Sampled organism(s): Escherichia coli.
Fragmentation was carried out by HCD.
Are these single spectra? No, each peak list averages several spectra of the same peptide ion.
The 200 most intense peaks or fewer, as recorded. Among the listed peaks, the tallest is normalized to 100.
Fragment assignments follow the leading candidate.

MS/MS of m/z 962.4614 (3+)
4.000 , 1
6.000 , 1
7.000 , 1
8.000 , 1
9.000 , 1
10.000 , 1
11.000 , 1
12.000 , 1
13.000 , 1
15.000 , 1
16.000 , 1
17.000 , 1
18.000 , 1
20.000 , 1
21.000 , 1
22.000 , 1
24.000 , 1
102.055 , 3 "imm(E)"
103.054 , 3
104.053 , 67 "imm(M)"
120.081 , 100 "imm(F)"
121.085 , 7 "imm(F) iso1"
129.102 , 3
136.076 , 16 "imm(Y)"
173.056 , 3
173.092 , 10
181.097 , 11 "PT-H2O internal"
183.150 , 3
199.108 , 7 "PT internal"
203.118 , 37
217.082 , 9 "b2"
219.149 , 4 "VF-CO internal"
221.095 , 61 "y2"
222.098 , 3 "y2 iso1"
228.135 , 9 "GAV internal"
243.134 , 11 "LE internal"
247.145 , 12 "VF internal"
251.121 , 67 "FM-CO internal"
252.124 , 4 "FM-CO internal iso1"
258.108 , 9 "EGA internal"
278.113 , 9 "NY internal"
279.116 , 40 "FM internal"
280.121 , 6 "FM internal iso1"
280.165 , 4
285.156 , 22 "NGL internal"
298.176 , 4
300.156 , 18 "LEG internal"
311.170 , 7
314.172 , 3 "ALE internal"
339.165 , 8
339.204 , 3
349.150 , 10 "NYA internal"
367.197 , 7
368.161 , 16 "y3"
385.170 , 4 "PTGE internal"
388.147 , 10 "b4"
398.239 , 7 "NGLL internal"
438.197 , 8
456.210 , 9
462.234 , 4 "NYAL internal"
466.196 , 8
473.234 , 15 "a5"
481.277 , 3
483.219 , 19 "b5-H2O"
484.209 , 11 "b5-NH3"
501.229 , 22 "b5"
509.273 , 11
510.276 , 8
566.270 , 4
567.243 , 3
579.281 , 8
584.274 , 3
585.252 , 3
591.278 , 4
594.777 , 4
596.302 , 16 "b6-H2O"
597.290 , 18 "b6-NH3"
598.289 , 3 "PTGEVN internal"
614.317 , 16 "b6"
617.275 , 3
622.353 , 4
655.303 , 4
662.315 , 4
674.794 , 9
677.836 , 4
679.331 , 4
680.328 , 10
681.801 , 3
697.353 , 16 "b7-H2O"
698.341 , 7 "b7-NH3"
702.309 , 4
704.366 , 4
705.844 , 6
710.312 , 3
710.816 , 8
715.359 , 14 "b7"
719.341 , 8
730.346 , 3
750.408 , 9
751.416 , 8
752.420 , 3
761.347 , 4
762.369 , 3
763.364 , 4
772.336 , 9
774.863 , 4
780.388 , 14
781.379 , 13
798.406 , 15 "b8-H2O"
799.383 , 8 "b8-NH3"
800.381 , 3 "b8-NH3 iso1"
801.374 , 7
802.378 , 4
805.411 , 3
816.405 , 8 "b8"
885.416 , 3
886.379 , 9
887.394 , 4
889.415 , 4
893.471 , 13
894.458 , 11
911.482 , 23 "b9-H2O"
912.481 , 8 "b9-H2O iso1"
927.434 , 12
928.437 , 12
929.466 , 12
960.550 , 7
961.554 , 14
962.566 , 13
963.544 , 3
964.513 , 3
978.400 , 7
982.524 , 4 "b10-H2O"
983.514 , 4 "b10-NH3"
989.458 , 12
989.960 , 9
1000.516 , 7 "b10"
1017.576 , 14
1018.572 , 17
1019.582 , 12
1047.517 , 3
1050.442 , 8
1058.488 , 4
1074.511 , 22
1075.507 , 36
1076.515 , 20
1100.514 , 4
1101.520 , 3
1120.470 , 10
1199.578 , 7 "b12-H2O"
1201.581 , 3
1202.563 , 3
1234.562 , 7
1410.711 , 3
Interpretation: SENGLLTTIAC(cam)GPTGEVNYALEGAVFMA
Conf.: 90%
Elemental formula: C125H197N31O43S2
Calculated mass: 2884.3623 Da
Share of listed intensity explained: 55%
Backbone bonds with an ion: 9 of 27
Protein's organism: Escherichia coli
Residues the ladder does not order: S1-E2, N3-G4, I9-A10, C11-V25, M27-A28